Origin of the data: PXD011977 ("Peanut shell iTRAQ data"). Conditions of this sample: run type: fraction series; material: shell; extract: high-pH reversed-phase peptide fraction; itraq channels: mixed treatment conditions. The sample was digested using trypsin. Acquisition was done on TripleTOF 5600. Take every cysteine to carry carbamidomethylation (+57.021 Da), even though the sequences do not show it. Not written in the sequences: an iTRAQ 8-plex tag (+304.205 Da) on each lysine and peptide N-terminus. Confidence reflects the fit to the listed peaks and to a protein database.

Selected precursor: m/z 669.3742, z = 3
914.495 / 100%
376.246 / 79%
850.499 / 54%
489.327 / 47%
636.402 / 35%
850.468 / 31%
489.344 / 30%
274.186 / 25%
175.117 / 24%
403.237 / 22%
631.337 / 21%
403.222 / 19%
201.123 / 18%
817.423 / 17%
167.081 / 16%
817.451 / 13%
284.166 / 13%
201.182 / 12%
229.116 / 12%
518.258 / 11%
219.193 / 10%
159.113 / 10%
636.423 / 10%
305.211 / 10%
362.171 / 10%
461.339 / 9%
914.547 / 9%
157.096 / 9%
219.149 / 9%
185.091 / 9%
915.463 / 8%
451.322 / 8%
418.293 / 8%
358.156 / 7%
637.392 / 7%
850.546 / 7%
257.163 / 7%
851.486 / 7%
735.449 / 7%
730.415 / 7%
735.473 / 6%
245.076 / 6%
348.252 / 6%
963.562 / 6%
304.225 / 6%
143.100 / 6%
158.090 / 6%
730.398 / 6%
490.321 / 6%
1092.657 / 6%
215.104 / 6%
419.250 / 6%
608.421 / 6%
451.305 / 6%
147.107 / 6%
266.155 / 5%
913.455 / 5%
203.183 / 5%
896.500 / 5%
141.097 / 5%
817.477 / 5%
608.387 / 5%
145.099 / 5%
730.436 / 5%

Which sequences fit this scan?
AIFVDLEPSVIDEVR
Estimated probability: 0.99

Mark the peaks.
157.096	internal-PS-CO
158.090	y1-NH3
167.081	internal-PS-H2O
175.117	y1
185.091	internal-PS
215.104	internal-VD
245.076	internal-DE
257.163	y2-NH3
274.186	y2
305.211	intact tag
348.252	a1
362.171	internal-FVD
376.246	b1
403.237	y3
461.339	a2
489.327	b2
518.258	y4
631.337	y5
636.402	b3
730.415	y6
735.473	b4
817.451	y7
850.499	b5
896.500	y8-H2O
914.495	y8

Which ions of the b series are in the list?
b1, b2, b3, b4 and b5.